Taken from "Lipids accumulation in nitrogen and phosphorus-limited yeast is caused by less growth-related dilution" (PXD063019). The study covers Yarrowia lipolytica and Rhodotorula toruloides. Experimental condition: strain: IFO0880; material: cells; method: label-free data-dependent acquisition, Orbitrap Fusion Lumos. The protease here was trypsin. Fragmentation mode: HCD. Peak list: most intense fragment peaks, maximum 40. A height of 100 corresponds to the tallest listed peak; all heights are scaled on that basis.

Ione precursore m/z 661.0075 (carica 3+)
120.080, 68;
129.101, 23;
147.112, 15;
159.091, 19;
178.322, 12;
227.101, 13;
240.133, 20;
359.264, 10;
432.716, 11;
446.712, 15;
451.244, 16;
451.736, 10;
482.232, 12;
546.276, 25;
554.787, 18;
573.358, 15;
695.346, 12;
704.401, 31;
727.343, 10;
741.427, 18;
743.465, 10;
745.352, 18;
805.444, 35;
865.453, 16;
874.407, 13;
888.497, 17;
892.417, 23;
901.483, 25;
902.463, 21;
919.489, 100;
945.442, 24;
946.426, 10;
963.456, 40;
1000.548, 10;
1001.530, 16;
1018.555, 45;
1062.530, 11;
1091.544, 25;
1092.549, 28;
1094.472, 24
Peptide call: EKPEFNFAVNTMDVIVK
Est. probability: 0.99
Other candidates: -
Monoisotopic mass: 1980.0026 Da
Mass error: -1.0 ppm
Share of listed intensity explained: 73%
Backbone bonds with an ion: 9 of 16
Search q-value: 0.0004
Protein: Nucleolar complex-associated protein 3 (FGENESH: predicted gene_1.709, A0A0K3C7P2)
Position in protein: 575-591
Organism: Rhodotorula toruloides
Measured neutral mass: 1980.001 Da
Ions assigned: 919.489 is y8; 120.080 is F immonium; 1018.555 is y9; 963.456 is b8; 805.444 is y7; 704.401 is y6; 901.483 is y8-18; 945.442 is b8-18; 129.101 is y1-18; 892.417 is b7; 902.463 is y8-17; 240.133 is b2-18; 745.352 is b6; 1001.530 is y9-17; 451.244 is y8-18(2+); 573.358 is y5; 446.712 is b7(2+); 147.112 is y1; 227.101 is int. PE; 874.407 is b7-18; 482.232 is b8(2+); 1062.530 is b9; 359.264 is y3; 727.343 is b6-18; 946.426 is b8-17; 451.736 is y8-17(2+); 1000.548 is y9-18